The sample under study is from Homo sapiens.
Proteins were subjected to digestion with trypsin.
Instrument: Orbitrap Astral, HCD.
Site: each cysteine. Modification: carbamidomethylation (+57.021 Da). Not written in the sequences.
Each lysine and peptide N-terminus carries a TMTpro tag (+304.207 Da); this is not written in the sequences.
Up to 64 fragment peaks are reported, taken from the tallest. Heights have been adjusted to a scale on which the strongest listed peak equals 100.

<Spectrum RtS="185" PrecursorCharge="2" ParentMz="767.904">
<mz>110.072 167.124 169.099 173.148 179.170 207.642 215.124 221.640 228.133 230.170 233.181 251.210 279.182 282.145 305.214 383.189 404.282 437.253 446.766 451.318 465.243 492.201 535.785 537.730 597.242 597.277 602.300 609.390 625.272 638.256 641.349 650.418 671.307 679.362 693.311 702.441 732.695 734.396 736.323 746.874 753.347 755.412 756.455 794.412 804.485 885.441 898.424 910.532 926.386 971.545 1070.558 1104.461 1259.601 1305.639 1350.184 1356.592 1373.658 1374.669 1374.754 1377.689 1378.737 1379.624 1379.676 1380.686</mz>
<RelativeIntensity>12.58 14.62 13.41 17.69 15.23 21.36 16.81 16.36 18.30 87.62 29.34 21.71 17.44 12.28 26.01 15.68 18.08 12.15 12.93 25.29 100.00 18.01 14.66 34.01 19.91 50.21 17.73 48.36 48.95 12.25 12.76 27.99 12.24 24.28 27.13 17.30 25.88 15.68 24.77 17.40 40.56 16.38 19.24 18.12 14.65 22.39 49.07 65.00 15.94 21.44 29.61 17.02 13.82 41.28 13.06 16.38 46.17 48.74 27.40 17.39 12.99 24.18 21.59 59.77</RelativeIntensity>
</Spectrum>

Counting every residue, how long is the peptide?
Its length is 8 residues.

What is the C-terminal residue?
Lysine [K].

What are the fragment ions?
{"y1 +K": 451.32, "y3 +TG": 609.39, "y4 +F": 756.46, "y6 +PG": 910.53, "y7 +C": 1070.56, "y7++": 535.79, "b1 +C": 465.24, "b2 +C": 625.27, "y6-H2O++": 446.77, "a1": 437.25, "a2": 597.28, "tag ion": 305.21}

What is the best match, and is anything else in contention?
CCPGFTGK
Conf.: 0.95
Other possibilities: none found

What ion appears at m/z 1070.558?
The peak at m/z 1070.558 belongs to y7, i.e. the last 7 residues (CPGFTGK), charge 1+.